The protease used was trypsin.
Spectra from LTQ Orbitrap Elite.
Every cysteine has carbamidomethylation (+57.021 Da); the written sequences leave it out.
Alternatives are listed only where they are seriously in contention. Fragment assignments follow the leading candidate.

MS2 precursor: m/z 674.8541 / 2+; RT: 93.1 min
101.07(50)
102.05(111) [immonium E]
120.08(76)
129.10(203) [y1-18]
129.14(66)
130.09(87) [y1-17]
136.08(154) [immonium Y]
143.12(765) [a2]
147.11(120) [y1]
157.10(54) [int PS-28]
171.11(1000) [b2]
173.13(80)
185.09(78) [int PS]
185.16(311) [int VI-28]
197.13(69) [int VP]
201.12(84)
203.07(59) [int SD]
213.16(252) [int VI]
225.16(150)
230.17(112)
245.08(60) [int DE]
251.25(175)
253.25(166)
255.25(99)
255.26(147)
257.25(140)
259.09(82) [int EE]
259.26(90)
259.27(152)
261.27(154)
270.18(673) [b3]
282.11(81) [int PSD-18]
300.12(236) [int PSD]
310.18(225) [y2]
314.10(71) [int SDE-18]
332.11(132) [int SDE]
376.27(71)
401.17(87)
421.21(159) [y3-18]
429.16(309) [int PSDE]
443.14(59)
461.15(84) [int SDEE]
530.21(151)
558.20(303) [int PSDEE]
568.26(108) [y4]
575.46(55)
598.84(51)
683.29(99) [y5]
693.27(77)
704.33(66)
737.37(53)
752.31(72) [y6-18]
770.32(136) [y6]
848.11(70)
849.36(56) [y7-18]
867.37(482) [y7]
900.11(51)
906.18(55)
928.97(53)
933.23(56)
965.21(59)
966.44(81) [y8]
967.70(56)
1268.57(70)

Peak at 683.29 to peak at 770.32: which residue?
Delta = 87.03; match: serine (S) (residue mass 87.03).

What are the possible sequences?
  AVVIVPSDEEYK 0.99

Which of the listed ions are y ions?
y1, y2, y4, y5, y6, y7 and y8.